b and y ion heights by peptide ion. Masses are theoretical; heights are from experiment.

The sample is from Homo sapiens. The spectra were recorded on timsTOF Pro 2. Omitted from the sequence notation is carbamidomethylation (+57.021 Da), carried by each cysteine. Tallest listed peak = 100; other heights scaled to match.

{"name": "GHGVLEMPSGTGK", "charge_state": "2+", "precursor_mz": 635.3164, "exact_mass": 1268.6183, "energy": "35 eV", "masses": [252.109, 305.182, 351.178, 464.262, 546.288, 677.329, 724.345, 919.455], "heights": [76, 96, 67, 67, 100, 57, 9, 39], "annotation": ["b3", "y3", "b4", "b5", "y6", "y7", "b7", "y9"]}

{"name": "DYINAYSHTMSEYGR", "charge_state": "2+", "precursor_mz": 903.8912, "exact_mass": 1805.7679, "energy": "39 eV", "masses": [279.098, 392.182, 506.225, 577.262, 611.278, 740.325, 742.319, 843.367, 980.425, 1065.464, 1067.458, 1230.521, 1528.685], "heights": [72, 92, 95, 74, 24, 80, 100, 53, 70, 59, 44, 19, 18], "annotation": ["b2", "b3", "b4", "b5", "y5", "b6", "y6", "y7", "y8", "b9", "y9", "y10", "y13"]}

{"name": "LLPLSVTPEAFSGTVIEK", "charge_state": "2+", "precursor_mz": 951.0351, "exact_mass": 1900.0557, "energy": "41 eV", "masses": [324.228, 389.239, 488.308, 524.344, 589.356, 623.413, 724.460, 733.409, 880.477, 951.515, 1080.557, 1177.610, 1278.658, 1464.758], "heights": [73, 14, 100, 29, 28, 29, 38, 72, 94, 94, 74, 58, 56, 49], "annotation": ["b3", "y3", "y4", "b5", "y5", "b6", "b7", "y7", "y8", "y9", "y10", "y11", "y12", "y14"]}

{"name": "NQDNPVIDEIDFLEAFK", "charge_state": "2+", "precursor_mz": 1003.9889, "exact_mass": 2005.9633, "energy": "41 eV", "masses": [243.109, 365.218, 472.179, 494.261, 668.300, 754.413, 781.384, 869.440, 896.411, 1226.594, 1339.678, 1535.799], "heights": [77, 89, 90, 100, 88, 71, 84, 96, 74, 55, 66, 82], "annotation": ["b2", "y3", "b4", "y4", "b6", "y6", "b7", "y7", "b8", "y10", "y11", "y13"]}

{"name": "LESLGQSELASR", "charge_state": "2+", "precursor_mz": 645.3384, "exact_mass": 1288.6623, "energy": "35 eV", "masses": [243.134, 262.151, 330.166, 333.188, 446.272, 575.315, 662.347, 715.362, 790.405, 847.427, 957.489, 960.511, 1047.543, 1176.585], "heights": [66, 46, 91, 80, 51, 69, 100, 32, 49, 96, 34, 10, 70, 25], "annotation": ["b2", "y2", "b3", "y3", "y4", "y5", "y6", "b7", "y7", "y8", "b9", "y9", "y10", "y11"]}

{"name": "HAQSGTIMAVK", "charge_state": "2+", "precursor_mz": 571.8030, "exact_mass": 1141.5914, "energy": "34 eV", "masses": [209.103, 246.181, 317.218, 337.162, 448.259, 481.215, 561.343, 582.263, 662.391, 695.347, 806.444, 826.388, 897.425, 934.503, 996.493, 1005.540], "heights": [22, 35, 100, 32, 31, 25, 42, 40, 33, 53, 15, 37, 52, 38, 24, 35], "annotation": ["b2", "y2", "y3", "b3", "y4", "b5", "y5", "b6", "y6", "b7", "y8", "b8", "b9", "y9", "b10", "y10"]}

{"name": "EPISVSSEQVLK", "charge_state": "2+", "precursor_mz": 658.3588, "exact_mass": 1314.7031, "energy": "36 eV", "masses": [260.197, 359.265, 427.219, 526.287, 616.366, 703.398, 790.430, 889.499, 957.452, 976.531, 1089.615, 1169.605], "heights": [48, 28, 34, 75, 24, 46, 100, 19, 27, 68, 30, 34], "annotation": ["y2", "y3", "b4", "b5", "y5", "y6", "y7", "y8", "b9", "y9", "y10", "b11"]}

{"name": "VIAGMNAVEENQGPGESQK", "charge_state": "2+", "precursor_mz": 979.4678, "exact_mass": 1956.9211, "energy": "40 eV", "masses": [362.203, 472.259, 548.267, 586.302, 645.320, 657.339, 702.342, 756.407, 830.400, 885.450, 944.443, 1014.492, 1073.486, 1202.528, 1256.594, 1301.597, 1486.677, 1596.732], "heights": [69, 40, 17, 58, 100, 53, 7, 65, 30, 41, 50, 10, 44, 33, 31, 62, 10, 49], "annotation": ["y3", "b5", "y5", "b6", "y6", "b7", "y7", "b8", "y8", "b9", "y9", "b10", "y10", "y11", "b12", "y12", "y14", "b16"]}